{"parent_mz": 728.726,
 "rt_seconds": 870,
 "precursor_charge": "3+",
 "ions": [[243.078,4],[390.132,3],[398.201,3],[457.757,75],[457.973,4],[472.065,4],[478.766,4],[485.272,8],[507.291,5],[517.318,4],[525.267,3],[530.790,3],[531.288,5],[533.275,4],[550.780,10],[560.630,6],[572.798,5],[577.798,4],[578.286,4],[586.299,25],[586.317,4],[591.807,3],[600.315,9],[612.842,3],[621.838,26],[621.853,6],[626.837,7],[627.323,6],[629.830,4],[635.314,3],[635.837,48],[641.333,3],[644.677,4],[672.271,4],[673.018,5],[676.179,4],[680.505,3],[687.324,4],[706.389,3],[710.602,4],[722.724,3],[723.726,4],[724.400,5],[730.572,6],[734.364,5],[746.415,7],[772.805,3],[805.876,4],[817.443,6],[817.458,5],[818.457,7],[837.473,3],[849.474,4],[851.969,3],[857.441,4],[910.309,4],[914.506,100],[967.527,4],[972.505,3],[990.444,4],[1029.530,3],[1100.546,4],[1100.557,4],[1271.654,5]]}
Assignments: 914.506 = y8; 457.757 = y8(2+); 635.837 = b12(2+); 586.299 = b11(2+); 485.272 = b5; 746.415 = y6; 626.837 = b12-H2O(2+); 627.323 = b12-NH3(2+); 817.458 = y7; 507.291 = y9(2+); 722.724 = precursor-H2O(3+); 398.201 = int PATQ
Top hit: AVADKVKEDSQVPATQTLQR
How sure: 90%
Chemical formula: C92H158N28O33
Theoretical neutral mass: 2183.1546 Da
Bond coverage: 5 of 19
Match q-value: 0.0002
Source protein: A-kinase anchor protein 12 (Akap12, Q9WTQ5)
Residues: 1024-1043
Observed mass: 2183.156 Da
Stretches of unproven order: A1-K5, V6-Q11, T15-R20

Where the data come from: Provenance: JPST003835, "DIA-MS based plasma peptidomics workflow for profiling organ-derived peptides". The sample under study is from Mus musculus. Conditions of this sample: material: kidney; extract: endogenous peptide extract. Was there a digestion step? No, the peptides were measured without protease treatment. The peptides were measured on timsTOF HT.